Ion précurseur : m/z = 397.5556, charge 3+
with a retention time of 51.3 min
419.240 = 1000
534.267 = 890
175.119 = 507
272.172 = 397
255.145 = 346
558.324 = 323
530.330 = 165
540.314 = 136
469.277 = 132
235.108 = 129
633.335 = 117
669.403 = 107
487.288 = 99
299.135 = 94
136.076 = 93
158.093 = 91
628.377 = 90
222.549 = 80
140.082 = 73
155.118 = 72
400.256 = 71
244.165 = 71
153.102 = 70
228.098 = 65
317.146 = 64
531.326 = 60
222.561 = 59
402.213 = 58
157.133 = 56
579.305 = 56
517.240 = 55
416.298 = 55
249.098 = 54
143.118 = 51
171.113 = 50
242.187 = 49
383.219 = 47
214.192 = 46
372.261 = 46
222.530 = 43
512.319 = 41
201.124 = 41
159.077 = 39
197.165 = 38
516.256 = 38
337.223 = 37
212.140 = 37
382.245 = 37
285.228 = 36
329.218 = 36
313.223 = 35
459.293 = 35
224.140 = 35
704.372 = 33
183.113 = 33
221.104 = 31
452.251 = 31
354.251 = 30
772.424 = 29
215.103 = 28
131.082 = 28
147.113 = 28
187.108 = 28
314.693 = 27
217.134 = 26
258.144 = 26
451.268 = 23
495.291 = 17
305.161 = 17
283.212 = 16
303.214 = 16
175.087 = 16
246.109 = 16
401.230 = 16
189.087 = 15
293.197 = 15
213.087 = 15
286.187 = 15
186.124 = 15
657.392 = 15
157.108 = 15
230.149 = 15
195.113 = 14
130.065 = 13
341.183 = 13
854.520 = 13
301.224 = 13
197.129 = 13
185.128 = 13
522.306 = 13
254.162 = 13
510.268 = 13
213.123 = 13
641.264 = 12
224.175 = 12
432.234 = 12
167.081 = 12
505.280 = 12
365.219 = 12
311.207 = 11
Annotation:
mz,ion
131.08,int(SA-CO)
143.12,int(AV-CO)
157.11,y1-H2O
158.09,y1-NH3
159.08,int(SA)
171.11,int(AV)
175.12,y1
183.11,int(LS-H2O)
187.11,int(VD-CO)
201.12,int(LS)
214.19,a2
215.10,int(VD)
224.18,b2-H2O
228.10,int(SAS-H2O)
242.19,b2
246.11,int(SAS)
254.16,y2-H2O
255.15,y2-NH3
258.14,int(SAV)
272.17,y2
301.22,a3
311.21,b3-H2O
317.15,int(SASA)
329.22,b3
372.26,a4
382.25,b4-H2O
400.26,b4
401.23,y3-H2O
402.21,y3-NH3
419.24,y3
459.29,a5
469.28,b5-H2O
487.29,b5
516.26,y4-H2O
517.24,y4-NH3
530.33,a6
534.27,y4
540.31,b6-H2O
558.32,b6
633.34,y5
657.39,b7
704.37,y6
772.42,b8
Candidates:
- KLSASAVDFPR (confident)
Formula: C53H87N15O16 | Calculated monoisotopic mass: 1189.6455 Da | Explained intensity: 71% | Cleavages seen: 9 of 10 | From protein: carotenoid 9,10-dioxygenase (KK1_022683, A0A151TPR4) | Position in protein: 395-405

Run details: The sample material stems from Cajanus cajan. The sample: material: leaf. Digest: trypsin. Acquisition was done on Q Exactive HF.